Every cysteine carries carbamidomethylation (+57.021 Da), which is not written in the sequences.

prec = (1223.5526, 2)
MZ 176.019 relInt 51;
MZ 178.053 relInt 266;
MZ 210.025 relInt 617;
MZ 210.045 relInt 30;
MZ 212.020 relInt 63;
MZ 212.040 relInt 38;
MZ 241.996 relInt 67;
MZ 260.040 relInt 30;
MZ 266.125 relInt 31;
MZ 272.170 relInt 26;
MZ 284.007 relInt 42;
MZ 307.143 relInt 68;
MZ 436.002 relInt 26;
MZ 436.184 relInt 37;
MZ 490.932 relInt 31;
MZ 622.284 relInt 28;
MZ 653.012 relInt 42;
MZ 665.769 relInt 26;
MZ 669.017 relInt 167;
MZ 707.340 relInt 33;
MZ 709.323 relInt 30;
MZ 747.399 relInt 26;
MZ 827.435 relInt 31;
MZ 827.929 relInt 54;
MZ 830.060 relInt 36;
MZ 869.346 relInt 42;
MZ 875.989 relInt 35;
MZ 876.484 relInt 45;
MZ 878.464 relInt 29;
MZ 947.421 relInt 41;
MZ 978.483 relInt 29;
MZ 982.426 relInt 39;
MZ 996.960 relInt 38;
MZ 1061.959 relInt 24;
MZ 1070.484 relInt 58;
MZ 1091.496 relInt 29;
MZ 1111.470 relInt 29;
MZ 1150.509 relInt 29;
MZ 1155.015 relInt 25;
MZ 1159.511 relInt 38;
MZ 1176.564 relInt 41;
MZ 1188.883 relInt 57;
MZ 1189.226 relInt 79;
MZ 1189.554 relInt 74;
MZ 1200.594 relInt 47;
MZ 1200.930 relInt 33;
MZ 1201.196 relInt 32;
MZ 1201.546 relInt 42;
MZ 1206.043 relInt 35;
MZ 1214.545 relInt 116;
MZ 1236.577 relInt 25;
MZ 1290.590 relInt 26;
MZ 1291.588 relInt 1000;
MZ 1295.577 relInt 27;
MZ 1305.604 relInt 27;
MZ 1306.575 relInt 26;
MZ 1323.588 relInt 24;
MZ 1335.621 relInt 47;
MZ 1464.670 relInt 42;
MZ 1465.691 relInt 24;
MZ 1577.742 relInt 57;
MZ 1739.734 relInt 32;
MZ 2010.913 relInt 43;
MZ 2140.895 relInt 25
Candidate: HQVLNDRDEEVELCSSVECK - 99%
Molecular formula: C98H160N30O39S2 | Theoretical neutral mass: 2445.0900 Da | Share of listed intensity explained: 21% | Bonds covered: 13 of 19 | Protein match: Clustered mitochondria protein homolog (CLUH, O75153) | Location: 533-552
Assignments: y2+ at 307.143 | y3+ at 436.184 | y5+ at 622.284 | y6+ at 709.323 | y7+ at 869.346 | y8+ at 982.426 | y9+ at 1111.470 | y14+ at 1739.734 | y19++ at 1155.015 | b2+ at 266.125 | b6+ at 707.340 | b8+ at 978.483 | b10+ at 1236.577 | b11+ at 1335.621 | b12+ at 1464.670 | b13+ at 1577.742 | b17+ at 2010.913 | b18++ at 1070.484 | b19++ at 1150.509 | b16-H2O++ at 947.421 | b17-H2O++ at 996.960 | b18-NH3++ at 1061.959 | prec-H2O++ at 1214.545

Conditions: Species listed for the study: Homo sapiens and Mus musculus. The digestion used trypsin. Note that the instrument was Q Exactive.